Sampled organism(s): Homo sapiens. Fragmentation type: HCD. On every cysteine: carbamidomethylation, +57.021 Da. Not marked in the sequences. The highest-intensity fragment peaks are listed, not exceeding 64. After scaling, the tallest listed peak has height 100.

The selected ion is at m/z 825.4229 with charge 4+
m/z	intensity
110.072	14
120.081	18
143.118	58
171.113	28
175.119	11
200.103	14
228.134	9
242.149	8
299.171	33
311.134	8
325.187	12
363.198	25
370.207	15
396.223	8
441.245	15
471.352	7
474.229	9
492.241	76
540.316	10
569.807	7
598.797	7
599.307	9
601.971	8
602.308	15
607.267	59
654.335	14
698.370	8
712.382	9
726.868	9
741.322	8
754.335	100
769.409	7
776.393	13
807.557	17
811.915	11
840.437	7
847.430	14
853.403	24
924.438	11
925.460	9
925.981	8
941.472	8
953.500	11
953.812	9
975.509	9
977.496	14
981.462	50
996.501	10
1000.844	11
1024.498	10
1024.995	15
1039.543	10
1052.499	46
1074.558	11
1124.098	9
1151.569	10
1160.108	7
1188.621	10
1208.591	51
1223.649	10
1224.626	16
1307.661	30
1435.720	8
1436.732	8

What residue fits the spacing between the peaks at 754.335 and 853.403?
The difference is 99.068, which corresponds to valine (V), residue mass 99.068.

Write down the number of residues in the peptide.
A total of 30 residues.

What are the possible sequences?
[Carbamyl]-LWLREGPSRLPGYASHQVGVAGAVFDESTR, confident

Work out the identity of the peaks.
175.119 [y1] | 363.198 [y3] | 492.241 [y4] | 607.267 [y5] | 754.335 [y6] | 853.403 [y7] | 924.438 [y8] | 981.462 [y9] | 1052.499 [y10] | 1151.569 [y11] | 1208.591 [y12] | 1307.661 [y13] | 654.335 [y13^2] | 1435.720 [y14] | 1024.498 [y20^2] | 569.807 [b9^2] | 1074.558 [b19^2] | 1124.098 [b20^2] | 1223.649 [b23^2] | 474.229 [y4-H2O] | 143.118 [internal VA-CO] | 171.113 [internal VA] | 200.103 [internal AGA] | 228.134 [internal QV] | 299.171 [internal VAGA] | 110.072 [immonium H] | 120.081 [immonium F] | 1024.995 [y20^2 13C] | 1436.732 [y14 13C]

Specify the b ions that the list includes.
b9, b19, b20 and b23.